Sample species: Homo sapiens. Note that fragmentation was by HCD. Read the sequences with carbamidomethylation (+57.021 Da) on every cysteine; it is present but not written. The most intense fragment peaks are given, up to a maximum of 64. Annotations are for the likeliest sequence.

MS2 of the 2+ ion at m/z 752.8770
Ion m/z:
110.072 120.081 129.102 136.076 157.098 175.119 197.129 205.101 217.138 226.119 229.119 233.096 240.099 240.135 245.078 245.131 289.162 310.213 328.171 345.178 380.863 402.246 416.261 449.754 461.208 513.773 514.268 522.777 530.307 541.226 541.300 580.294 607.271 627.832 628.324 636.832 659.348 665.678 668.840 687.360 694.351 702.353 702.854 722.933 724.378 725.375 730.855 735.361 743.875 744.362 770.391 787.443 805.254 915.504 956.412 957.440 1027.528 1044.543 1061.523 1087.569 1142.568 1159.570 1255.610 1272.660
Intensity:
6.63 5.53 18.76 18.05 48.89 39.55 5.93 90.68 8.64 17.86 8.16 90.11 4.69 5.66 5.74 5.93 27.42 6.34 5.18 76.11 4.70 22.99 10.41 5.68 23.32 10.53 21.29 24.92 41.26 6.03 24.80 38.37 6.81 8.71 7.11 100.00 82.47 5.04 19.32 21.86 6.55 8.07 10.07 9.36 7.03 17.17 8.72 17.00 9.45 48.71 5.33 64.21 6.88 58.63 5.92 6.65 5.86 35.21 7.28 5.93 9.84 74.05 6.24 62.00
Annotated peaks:
y1: 175.12
y2: 289.16
y3: 402.25
y4: 530.31
y5: 659.35
y6: 787.44
y7: 915.50
y8: 1044.54
y8++: 522.78
y9: 1159.57
y9++: 580.29
y10: 1272.66
y10++: 636.83
y11++: 702.35
b2: 233.10
b4: 461.21
y8-NH3: 1027.53
y8-H2O++: 513.77
y8-NH3++: 514.27
y10-H2O++: 627.83
y10-NH3++: 628.32
b3-H2O: 328.17
b8-H2O: 957.44
a2: 205.10
prec-H2O++: 743.88
prec-NH3++: 744.36
internal ML-CO: 217.14
internal LD: 229.12
internal DE: 245.08
internal ML: 245.13
y11++ iso1: 702.85
Peptide matches: {"TMLDEQKEQLNR": "almost certain"}
Molecular formula: C61H105N19O23S | Monoisotopic mass: 1503.7351 Da | Matched intensity: 71% | Taxon: Homo sapiens | Observed mass: 1503.739 Da